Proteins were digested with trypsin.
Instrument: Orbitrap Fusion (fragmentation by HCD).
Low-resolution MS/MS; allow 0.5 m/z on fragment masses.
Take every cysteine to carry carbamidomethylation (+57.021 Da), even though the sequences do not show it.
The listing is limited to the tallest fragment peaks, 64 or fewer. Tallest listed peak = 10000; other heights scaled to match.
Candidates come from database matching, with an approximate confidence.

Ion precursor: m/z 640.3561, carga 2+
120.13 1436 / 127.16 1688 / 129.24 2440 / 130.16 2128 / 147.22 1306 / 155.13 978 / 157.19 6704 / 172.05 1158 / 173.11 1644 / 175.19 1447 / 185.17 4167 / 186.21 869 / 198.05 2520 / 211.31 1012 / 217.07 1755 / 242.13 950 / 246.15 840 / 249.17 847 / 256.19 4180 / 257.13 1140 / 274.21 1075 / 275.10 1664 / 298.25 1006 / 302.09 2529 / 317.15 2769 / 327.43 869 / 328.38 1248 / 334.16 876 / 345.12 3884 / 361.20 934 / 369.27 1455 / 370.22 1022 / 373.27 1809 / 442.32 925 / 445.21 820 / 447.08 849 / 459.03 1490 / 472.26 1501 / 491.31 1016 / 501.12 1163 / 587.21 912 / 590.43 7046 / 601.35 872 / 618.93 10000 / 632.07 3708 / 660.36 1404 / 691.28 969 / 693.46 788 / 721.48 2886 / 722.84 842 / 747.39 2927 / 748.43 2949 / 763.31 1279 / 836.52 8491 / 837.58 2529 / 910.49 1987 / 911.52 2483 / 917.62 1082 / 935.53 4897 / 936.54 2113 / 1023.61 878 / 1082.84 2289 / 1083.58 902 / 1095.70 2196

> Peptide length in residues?
The peptide is 11 residues long.

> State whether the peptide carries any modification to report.
Yes, it bears carbamylation on the N-terminus.

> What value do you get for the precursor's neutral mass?
The calculation (m/z − 1.00728) × 2 returns 1278.698 Da.

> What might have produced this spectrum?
{"[Carbamyl]-GPFVDGYLLKK": 0.85, "other": 0.15}

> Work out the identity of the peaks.
147.22: y1, 275.10: y2, 721.48: y6, 361.20: y6++, 836.52: y7, 935.53: y8, 590.43: y10++, 198.05: b2, 345.12: b3, 317.15: a3, 120.13: Imm-F, 837.58: y7 iso1, 936.54: y8 iso1

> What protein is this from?
Small ribosomal subunit protein uS19 (rpsS, A9W4Q5), residues 8 to 18.

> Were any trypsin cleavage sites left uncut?
The chain stayed uncut after K10, which makes 1.